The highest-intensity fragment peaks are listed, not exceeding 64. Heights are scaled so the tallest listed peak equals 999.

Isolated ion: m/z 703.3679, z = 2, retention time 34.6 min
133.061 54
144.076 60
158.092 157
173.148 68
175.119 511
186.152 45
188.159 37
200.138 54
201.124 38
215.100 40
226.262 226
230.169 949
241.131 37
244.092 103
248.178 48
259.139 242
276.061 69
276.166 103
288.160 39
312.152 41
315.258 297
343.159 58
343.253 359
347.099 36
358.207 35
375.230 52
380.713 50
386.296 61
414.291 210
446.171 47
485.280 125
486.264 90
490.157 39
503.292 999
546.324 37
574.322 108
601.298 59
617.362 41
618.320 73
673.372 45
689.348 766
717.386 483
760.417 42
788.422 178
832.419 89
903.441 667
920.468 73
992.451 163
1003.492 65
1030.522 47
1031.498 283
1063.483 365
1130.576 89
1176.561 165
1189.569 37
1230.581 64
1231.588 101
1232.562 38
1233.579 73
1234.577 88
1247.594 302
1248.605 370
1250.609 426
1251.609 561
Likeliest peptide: [TMT6plex]-LAC[Carbamidomethyl]DVDQVTR (0.99)
Mods: a TMT 6/10/11-plex tag on the N-terminus and carbamidomethylation on C3; Formula: C55[13C]4H101N16[15N]O20S; Calculated mass: 1404.7234 Da; Share of listed intensity explained: 71%; Observed mass: 1404.721 Da
Peaks accounted for:
158.092	y1-NH3
175.119	y1
201.124	int(VT)
215.100	int(DV)
230.169	intact tag
244.092	int(DQ)
259.139	y2-NH3
276.166	y2
315.258	a1
343.159	int(VDQ)
343.253	b1
347.099	int(AC[Carbamidomethyl]D)
358.207	y3-NH3
375.230	y3
386.296	a2
414.291	b2
446.171	int(AC[Carbamidomethyl]DV)
485.280	y4-H2O
486.264	y4-NH3
490.157	int(C[Carbamidomethyl]DVD)
503.292	y4
546.324	a3
574.322	b3
601.298	y5-NH3
618.320	y5
689.348	b4
717.386	y6
760.417	a5
788.422	b5
832.419	y7
903.441	b6
992.451	y8
1031.498	b7
1063.483	y9
1130.576	b8

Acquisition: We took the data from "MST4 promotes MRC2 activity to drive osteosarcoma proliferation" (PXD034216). Species of origin: Homo sapiens. Conditions of this sample: strain: SaOS-2; material: osteosarcoma cells; tmt mix: MST4 overexpression and empty vector control, three replicates each. Proteins were subjected to digestion with trypsin. Fragmentation was carried out by HCD, with Orbitrap Fusion as the instrument.